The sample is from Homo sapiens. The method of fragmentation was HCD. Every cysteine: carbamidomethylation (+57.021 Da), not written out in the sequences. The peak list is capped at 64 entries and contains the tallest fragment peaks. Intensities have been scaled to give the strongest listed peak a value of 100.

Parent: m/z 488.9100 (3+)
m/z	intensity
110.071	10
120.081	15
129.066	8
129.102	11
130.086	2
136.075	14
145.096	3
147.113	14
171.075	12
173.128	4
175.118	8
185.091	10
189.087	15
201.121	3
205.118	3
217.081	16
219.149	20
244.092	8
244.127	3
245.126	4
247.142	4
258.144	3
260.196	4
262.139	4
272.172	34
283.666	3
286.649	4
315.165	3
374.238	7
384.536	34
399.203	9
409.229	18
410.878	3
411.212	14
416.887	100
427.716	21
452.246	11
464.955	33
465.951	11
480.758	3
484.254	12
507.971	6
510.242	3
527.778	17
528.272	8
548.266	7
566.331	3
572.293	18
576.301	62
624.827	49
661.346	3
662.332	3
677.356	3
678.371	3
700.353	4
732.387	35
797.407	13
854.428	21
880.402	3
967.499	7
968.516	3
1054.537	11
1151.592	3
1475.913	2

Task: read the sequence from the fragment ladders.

The precursor has m/z 488.9100 and charge 3+, which gives a neutral mass of 1463.708 Da.

Reading the y ions from the C-terminus, with water plus a proton (19.018) as the start:
y1 175.118: +156.100 = R
y2 272.172: +97.054 = P
y3 409.229: +137.057 = H
y4 572.293: +163.064 = Y
y5 700.353: +128.060 = Q
y6 797.407: +97.054 = P
y7 854.428: +57.021 = G
y8 967.499: +113.071 = L/I
y9 1054.537: +87.038 = S
y10 1151.592: +97.055 = P
Beyond the last y ion, up to the whole peptide (MH+): 313.12 = a stretch of undetermined residues

That gives [313.12]PSLGPQYHPR; these steps do not settle the rest. Any L could be I.

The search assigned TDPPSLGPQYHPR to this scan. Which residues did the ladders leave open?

313.12: TDP, 313.127 by calculation
Total: 1463.716 Da calculated, 1463.708 Da from the precursor.

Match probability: 99%
Fragment assignments:
ion	m/z
immonium H	110.071
immonium Y	136.075
int SL-CO	173.128
y1	175.118
int PS	185.091
a2	189.087
int SL	201.121
y3(2+)	205.118
b2	217.081
int SLG	258.144
y2	272.172
y4(2+)	286.649
y10(3+)	384.536
y6(2+)	399.203
y3	409.229
y11(3+)	416.887
y7(2+)	427.716
int PPSLG	452.246
y8(2+)	484.254
y9(2+)	527.778
y4	572.293
y10(2+)	576.301
y11(2+)	624.827
y5	700.353
y6	797.407
y7	854.428
y8	967.499
y9	1054.537
y10	1151.592